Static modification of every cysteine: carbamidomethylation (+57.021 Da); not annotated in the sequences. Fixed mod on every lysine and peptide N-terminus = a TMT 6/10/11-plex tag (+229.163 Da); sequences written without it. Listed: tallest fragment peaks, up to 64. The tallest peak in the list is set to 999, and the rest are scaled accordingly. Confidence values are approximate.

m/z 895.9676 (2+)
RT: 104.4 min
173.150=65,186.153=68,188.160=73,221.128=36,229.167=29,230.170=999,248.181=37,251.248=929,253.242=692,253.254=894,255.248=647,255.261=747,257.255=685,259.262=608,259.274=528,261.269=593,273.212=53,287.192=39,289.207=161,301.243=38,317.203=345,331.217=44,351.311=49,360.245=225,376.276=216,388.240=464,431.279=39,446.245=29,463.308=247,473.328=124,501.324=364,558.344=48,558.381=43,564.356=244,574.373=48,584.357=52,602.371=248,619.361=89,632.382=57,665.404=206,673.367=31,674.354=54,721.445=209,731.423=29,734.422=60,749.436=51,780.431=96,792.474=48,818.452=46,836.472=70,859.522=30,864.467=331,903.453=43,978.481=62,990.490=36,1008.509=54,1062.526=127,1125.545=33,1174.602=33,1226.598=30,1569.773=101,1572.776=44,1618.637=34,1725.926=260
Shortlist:
1) SALTFDM[+15.9949]DTTSK (0.99)
PTMs: oxidation on M7
Elemental formula: C71[13C]8H129N15[15N]2O27S
Precursor mass error: +1.8 ppm
Intensity explained: 37%
Backbone bonds with an ion: 11 of 11
Source protein: VWFD domain-containing protein (MGAL_10B092382A, A0A8B6HNF8)
Position in protein: 1235-1246
Observed mass: 1789.921 Da
Order not shown by the fragments: none
Peak annotations: 230.17 [tag ion], 388.24 [b2], 501.32 [b3], 317.20 [b1], 864.47 [b6], 602.37 [b4], 463.31 [y2], 564.36 [y3], 360.25 [a2], 376.28 [y1], 721.45 [a5], 665.40 [y4], 289.21 [a1], 1062.53 [b8-CH4SO], 473.33 [a3], 780.43 [y5], 836.47 [a6], 584.36 [b4-H2O], 749.44 [b5], 574.37 [a4], 731.42 [b5-H2O]

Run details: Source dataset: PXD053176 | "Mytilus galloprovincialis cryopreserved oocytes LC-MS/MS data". Organism(s): Mytilus galloprovincialis. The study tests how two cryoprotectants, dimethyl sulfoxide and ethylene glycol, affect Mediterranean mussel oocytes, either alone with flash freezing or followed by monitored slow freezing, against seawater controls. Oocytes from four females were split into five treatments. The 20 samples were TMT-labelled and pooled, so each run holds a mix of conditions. Recorded for this sample: material: oocytes; multiplexed conditions: seawater control, DMSO 1.5 M, ethylene glycol 1.5 M, each cryoprotectant with flash freezing or monitored slow freezing; fraction: 4. Proteolysis: trypsin. What were the spectra measured on? LTQ Orbitrap Elite.